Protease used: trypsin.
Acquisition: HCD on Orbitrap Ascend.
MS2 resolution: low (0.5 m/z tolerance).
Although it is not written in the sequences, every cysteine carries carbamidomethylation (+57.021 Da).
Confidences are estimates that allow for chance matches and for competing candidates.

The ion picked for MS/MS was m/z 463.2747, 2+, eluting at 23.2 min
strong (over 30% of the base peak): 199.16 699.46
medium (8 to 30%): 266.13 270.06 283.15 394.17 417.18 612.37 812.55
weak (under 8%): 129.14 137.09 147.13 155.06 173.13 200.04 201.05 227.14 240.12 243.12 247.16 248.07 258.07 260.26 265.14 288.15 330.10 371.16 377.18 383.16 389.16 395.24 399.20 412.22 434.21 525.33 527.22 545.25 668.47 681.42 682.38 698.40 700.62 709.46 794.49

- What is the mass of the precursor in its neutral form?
  In daltons, 924.535, from (m/z − 1.00728) × 2.

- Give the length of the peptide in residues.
  It contains 8 residues.

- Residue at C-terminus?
  Lysine, written K.

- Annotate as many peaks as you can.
  - y1 +K(+8.01), 155.06
- y2 +Q, 283.15
- y3 +E, 412.22
- y4 +I, 525.33
- y5 +S, 612.37
- y6 +S, 699.46
- y7 +I, 812.55
- b2 +II, 227.14
- y1-18, 137.09
- y2-18, 265.14
- y2-17, 266.13
- y3-18, 394.17
- y6-18, 681.42
- y7-18, 794.49
- a2, 199.16
- y6 isotope, 700.62

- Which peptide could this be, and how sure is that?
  {"IISSIEQK(+8.01)": "99%"}